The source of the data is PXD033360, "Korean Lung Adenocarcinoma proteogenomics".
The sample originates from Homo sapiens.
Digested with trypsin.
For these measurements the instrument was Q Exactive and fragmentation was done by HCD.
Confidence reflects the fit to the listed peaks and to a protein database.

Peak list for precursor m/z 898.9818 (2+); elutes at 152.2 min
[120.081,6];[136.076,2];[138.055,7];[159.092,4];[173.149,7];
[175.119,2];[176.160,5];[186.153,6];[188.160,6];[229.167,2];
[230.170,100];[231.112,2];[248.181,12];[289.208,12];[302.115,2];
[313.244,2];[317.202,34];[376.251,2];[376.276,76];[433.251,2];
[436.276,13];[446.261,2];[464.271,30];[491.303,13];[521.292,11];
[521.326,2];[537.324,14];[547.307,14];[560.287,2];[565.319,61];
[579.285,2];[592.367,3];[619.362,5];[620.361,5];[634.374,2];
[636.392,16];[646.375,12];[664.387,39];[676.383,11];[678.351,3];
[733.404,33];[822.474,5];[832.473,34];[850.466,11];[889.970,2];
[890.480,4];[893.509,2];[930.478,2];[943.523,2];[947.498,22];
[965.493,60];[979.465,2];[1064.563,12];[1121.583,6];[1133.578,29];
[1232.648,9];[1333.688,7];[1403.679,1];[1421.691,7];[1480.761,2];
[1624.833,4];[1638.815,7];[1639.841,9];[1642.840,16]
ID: (+229.16)-SFTVWDVGGQDK(+229.16) [almost certain, 99%]
Mods: a TMT 6/10/11-plex tag on the N-terminus and a TMT 6/10/11-plex tag on K12
Formula: C76[13C]8H127N17[15N]2O24
Calculated mass: 1795.9510 Da
Matched intensity: 84%
Bond coverage: 11 of 11
Neutral mass: 1795.949 Da
Residues whose order the peaks leave open: none
Peaks accounted for:
[120.081,6] [imm F];[136.076,2] [?];[138.055,7] [?];[159.092,4] [imm W];[173.149,7] [?];
[175.119,2] [?];[176.160,5] [?];[186.153,6] [?];[188.160,6] [?];[229.167,2] [?];
[230.170,100] [tag ion];[231.112,2] [?];[248.181,12] [?];[289.208,12] [a1];[302.115,2] [int. WD];
[313.244,2] [?];[317.202,34] [b1];[376.251,2] [?];[376.276,76] [y1];[433.251,2] [?];
[436.276,13] [a2];[446.261,2] [b2-H2O];[464.271,30] [b2];[491.303,13] [y2];[521.292,11] [?];
[521.326,2] [?];[537.324,14] [a3];[547.307,14] [b3-H2O];[560.287,2] [?];[565.319,61] [b3];
[579.285,2] [?];[592.367,3] [?];[619.362,5] [y3];[620.361,5] [?];[634.374,2] [?];
[636.392,16] [a4];[646.375,12] [b4-H2O];[664.387,39] [b4];[676.383,11] [y4];[678.351,3] [?];
[733.404,33] [y5];[822.474,5] [a5];[832.473,34] [y6];[850.466,11] [b5];[889.970,2] [precursor-H2O++];
[890.480,4] [?];[893.509,2] [?];[930.478,2] [y7-NH3];[943.523,2] [?];[947.498,22] [y7];
[965.493,60] [b6];[979.465,2] [?];[1064.563,12] [b7];[1121.583,6] [b8];[1133.578,29] [y8];
[1232.648,9] [y9];[1333.688,7] [y10];[1403.679,1] [b11-H2O];[1421.691,7] [b11];[1480.761,2] [y11];
[1624.833,4] [?];[1638.815,7] [?];[1639.841,9] [?];[1642.840,16] [?]